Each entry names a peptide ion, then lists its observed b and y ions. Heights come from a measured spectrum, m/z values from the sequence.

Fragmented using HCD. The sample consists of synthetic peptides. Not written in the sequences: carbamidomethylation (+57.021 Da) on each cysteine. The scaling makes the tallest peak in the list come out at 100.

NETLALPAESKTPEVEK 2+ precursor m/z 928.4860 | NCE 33
147.113 2 y1
244.093 35 b2
276.155 6 y2
345.140 25 b3
375.224 6 y3
458.225 16 b4
529.262 41 b5
601.319 44 y5
607.817 11 y11^2
642.346 10 b6
664.359 5 y12^2
702.367 16 y6
806.943 2 y15^2
830.462 5 y7
917.494 11 y8
939.478 10 b9
1046.536 5 y9
1117.573 5 y10
1214.626 100 y11
1255.653 2 b12
1327.710 13 y12
1398.747 10 y13
1511.832 2 y14

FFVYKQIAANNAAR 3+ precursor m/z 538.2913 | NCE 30
175.119 12 y1
246.156 12 y2
295.144 79 b2
308.662 3 y6^2
317.193 18 y3
394.213 20 b3
407.218 4 b6^2
431.236 33 y4
499.279 5 b8^2
528.799 58 y10^2
545.279 68 y5
557.276 4 b4
610.331 47 y11^2
616.316 99 y6
659.865 69 y12^2
685.371 10 b5
687.353 100 y7
733.399 33 y13^2
800.437 48 y8
813.429 28 b6
926.513 9 b7
928.496 48 y9
1056.591 6 y10

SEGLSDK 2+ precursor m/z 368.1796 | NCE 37
147.113 83 y1
217.082 28 b2
262.140 69 y2
274.103 11 b3
349.172 100 y3
462.256 12 y4
519.277 48 y5

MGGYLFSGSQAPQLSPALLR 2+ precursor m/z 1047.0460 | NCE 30
175.119 7 y1
189.069 1 b2
246.091 7 b3
288.203 7 y2
401.287 3 y3
409.154 10 b4
522.238 9 b5
569.377 36 y5
656.409 27 y6
669.307 5 b6
769.493 8 y7
813.360 2 b8
900.392 2 b9
994.604 100 y9
1028.451 2 b10
1065.641 33 y10
1099.488 10 b11
1193.700 14 y11
1280.732 9 y12
1337.754 25 y13
1424.786 37 y14
1571.854 21 y15
1684.938 2 y16

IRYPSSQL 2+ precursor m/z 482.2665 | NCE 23
132.102 41 y1
260.160 11 y2
270.192 21 b2
309.174 10 b5^2
347.193 4 y3
352.690 13 b6^2
416.719 51 b7^2
433.256 16 b3
530.309 6 b4
531.277 9 y5
617.341 62 b5
694.341 15 y6
704.373 60 b6
832.431 100 b7
850.442 7 y7

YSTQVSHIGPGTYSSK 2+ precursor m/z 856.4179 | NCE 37
147.113 21 y1
234.145 27 y2
251.103 33 b2
321.177 31 y3
480.209 10 b4
484.240 25 y4
523.767 4 y10^2
579.277 5 b5
585.288 9 y5
642.309 7 y6
731.370 6 y14^2
739.362 38 y7
796.384 100 y8
803.368 12 b7
909.468 31 y9
916.452 14 b8
973.474 6 b9
1046.526 20 y10
1133.559 28 y11
1232.627 11 y12

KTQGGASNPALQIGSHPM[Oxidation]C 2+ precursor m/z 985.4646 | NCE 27
179.048 8 y1
326.084 4 y2
358.208 6 b3
423.137 100 y3
543.289 7 b6
560.196 11 y4
630.321 10 b7
647.228 8 y5
704.249 35 y6
744.363 39 b8
774.400 12 b16^2
817.333 19 y7
822.926 5 b17^2
870.893 7 y17^2
896.444 29 b18^2
912.453 12 b10
921.417 26 y18^2
945.392 20 y8
1025.537 19 b11
1058.476 13 y9
1153.596 15 b12
1226.566 61 y11
1266.680 22 b13
1340.609 8 y12
1410.734 9 b15
1427.641 7 y13
1547.792 43 b16
1612.721 9 y16

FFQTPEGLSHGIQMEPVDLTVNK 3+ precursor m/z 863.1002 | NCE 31
147.113 31 y1
261.156 100 y2
295.144 73 b2
360.224 44 y3
423.203 54 b3
443.256 21 y8^2
461.272 52 y4
524.250 27 b4
574.356 48 y5
621.303 19 b5
637.326 6 y11^2
689.383 33 y6
788.451 10 y7
790.909 8 y14^2
834.425 10 y15^2
885.504 100 y8
890.967 6 y16^2
919.477 33 y17^2
1007.483 6 b9
1014.547 21 y9
1032.525 65 y19^2
1083.049 15 y20^2
1145.587 21 y10
1273.646 10 y11
1386.730 6 y12
1443.751 23 y13
1580.810 6 y14